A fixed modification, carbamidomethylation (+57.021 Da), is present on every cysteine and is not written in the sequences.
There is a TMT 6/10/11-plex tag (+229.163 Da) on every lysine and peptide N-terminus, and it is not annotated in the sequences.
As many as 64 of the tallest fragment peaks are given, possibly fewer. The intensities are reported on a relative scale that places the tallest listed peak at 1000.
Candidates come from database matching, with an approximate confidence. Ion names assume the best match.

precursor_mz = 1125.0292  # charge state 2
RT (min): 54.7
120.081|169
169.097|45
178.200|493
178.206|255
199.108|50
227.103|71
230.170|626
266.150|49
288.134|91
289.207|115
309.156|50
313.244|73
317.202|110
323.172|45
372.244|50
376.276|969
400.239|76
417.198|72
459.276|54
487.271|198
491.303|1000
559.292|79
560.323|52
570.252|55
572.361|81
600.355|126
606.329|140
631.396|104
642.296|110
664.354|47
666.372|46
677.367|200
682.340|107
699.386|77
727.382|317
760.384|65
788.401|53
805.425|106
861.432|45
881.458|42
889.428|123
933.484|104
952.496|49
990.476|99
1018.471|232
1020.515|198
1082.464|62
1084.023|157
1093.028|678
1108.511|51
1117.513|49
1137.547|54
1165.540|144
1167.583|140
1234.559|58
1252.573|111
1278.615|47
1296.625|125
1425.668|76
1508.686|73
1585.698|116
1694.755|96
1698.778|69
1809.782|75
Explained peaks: 376.28: y1+ +K | 491.30: y2+ +D | 606.33: y3+ +D | 677.37: y4+ +A | 805.43: y5+ +Q | 933.48: y6+ +Q | 1020.52: y7+ +S | 1167.58: y8+ +F | 1296.63: y9+ +E | 1425.67: y10+ +E | 1585.70: y11+ +C | 1698.78: y12+ +I | 317.20: b1+ +S | 664.35: b4+ +M(ox)SI | 1082.46: b7+ +CEE | 788.40: y5-NH3+ | 1278.62: y9-H2O+ | 400.24: b2-CH4SO+ | 487.27: b3-CH4SO+ | 600.36: b4-CH4SO+ | 760.38: b5-CH4SO+ | 889.43: b6-CH4SO+ | 1018.47: b7-CH4SO+ | 1165.54: b8-CH4SO+ | 1252.57: b9-CH4SO+ | 1508.69: b11-CH4SO+ | 1694.76: b13-CH4SO+ | 1809.78: b14-CH4SO+ | 289.21: a1+ | 1093.03: parent-CH4SO++ | 120.08: imm(F) | 230.17: cleaved tag
ID: SM(ox)SICEEFSQQADDK [firm]
Modified residues: oxidation on M2 | Theoretical neutral mass: 2248.0393 Da | Error: +2.0 ppm | Intensity explained: 68% | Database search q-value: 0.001 | From protein: Pregnancy zone protein (Pzp, Q61838) | Organism: Mus musculus | Peptide ends: one end was not made by the enzyme

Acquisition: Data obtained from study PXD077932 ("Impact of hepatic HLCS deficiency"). Sample organism: Mus musculus. The sample: run type: fraction series; material: liver; genotype: Hlcs floxed; time: 24 h fasted; tmt mix: eGFP-injected control and iCre-injected Hlcs liver knockout; fraction: 22. The protease here was trypsin. Data were collected with HCD fragmentation on Orbitrap Fusion Lumos.